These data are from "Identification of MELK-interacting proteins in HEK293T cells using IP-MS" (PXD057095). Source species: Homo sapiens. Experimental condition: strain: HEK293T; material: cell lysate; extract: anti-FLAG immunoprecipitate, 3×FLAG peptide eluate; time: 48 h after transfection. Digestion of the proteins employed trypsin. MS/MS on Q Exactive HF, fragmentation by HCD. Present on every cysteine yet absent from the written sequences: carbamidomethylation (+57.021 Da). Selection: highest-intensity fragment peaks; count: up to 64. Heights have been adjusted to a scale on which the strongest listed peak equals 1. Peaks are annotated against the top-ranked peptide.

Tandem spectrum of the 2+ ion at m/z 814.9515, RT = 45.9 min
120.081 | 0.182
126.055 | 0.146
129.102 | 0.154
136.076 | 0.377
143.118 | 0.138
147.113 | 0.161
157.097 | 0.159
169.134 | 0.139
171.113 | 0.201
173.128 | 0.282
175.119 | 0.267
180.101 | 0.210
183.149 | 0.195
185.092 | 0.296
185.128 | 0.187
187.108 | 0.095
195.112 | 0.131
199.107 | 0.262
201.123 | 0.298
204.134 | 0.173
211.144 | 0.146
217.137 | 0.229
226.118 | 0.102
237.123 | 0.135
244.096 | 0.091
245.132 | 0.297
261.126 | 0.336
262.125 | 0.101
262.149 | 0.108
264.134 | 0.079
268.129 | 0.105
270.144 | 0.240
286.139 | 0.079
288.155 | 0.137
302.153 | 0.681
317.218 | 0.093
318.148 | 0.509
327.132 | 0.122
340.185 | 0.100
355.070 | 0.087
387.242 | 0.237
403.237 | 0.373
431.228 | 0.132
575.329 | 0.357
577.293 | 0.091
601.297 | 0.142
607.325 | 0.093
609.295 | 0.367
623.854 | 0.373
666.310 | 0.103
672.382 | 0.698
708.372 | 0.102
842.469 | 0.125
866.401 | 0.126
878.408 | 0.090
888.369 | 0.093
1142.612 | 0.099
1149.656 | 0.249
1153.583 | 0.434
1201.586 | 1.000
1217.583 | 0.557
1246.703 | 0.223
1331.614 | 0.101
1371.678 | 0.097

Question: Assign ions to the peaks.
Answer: y13(2+) = 672.382, y12(2+) = 623.854, y11(2+) = 575.329, b2 = 199.107, y11 = 1149.656, y12 = 1246.703, a2 = 171.113, y2 = 204.134, y1 = 147.113, y1-H2O = 129.102, y8 = 842.469, b3-H2O = 268.129, internal IPE = 340.185, y2-NH3 = 187.108, y3 = 317.218, b6 = 577.293, b3 = 286.139

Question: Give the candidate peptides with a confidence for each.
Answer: TPSPPPPIPEDIALGK
Estimated confidence: secure